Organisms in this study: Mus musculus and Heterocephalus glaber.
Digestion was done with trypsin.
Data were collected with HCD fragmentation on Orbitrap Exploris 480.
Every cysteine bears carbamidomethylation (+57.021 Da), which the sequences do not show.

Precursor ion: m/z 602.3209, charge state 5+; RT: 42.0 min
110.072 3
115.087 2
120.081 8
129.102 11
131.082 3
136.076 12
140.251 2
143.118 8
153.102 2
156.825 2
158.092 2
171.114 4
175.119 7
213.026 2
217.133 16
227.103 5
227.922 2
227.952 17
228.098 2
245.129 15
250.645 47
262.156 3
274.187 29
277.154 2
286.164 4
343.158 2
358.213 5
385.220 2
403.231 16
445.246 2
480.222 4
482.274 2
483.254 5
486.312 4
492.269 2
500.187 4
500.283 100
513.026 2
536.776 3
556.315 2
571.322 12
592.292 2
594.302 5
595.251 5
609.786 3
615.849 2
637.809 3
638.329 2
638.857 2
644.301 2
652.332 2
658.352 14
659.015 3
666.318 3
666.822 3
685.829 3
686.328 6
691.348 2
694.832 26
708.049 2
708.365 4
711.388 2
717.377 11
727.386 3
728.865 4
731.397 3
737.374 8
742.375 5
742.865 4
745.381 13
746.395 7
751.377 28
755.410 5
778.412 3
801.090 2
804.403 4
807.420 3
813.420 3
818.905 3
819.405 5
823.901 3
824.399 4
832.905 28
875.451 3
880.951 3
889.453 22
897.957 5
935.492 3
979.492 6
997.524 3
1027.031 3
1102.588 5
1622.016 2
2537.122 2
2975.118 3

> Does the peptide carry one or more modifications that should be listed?
No.

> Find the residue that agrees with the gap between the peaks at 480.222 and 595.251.
The residue mass of aspartate (D) is 115.027, which matches the gap of 115.029.

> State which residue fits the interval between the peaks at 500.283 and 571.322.
Here the gap is 71.039, a match for alanine (A) with its residue mass of 71.037.

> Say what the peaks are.
175.12 [y1 +R], 274.19 [y2 +V], 403.23 [y3 +E], 500.28 [y4 +P], 250.65 [y4++], 571.32 [y5 +A], 286.16 [y5++], 658.35 [y6 +S], 745.38 [y7 +S], 1102.59 [y10 +PFL], 615.85 [y11++ +K], 171.11 [b2 +GL], 343.16 [b4 +GD], 480.22 [b5 +H], 595.25 [b6 +D], 935.49 [b9 +LKV], 536.78 [b10++ +H], 594.30 [b11++ +D], 637.81 [b12++ +S], 694.83 [b13++ +N], 751.38 [b14++ +I], 832.91 [b15++ +Y], 889.45 [b16++ +I], 717.38 [b19+++ +KPF], 158.09 [y1-NH3], 385.22 [y3-H2O], 482.27 [y4-H2O], 483.25 [y4-NH3], 277.15 [y5-H2O++], 727.39 [y7-H2O], 153.10 [b2-H2O], 819.41 [b8-NH3], 685.83 [b13-H2O++], 686.33 [b13-NH3++], 742.38 [b14-H2O++], 742.87 [b14-NH3++], 823.90 [b15-H2O++], 824.40 [b15-NH3++], 143.12 [a2], 217.13 [internal PF-CO], 227.10 [internal PE], 245.13 [internal PF], 358.21 [internal PFL], 445.25 [internal PFLS], 110.07 [imm H], 120.08 [imm F], 136.08 [imm Y]

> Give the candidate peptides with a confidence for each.
GLGDHDLKVHDSNIYIKPFLSSAPEVR
Chance of being right: 99%
Next best: n/a

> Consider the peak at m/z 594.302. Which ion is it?
m/z 594.302 is assigned as b11++, that is, the first 11 residues (GLGDHDLKVHD), charge 2+.

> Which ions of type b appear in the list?
b2, b4, b5, b6, b9, b10, b11, b12, b13, b14, b15, b16 and b19.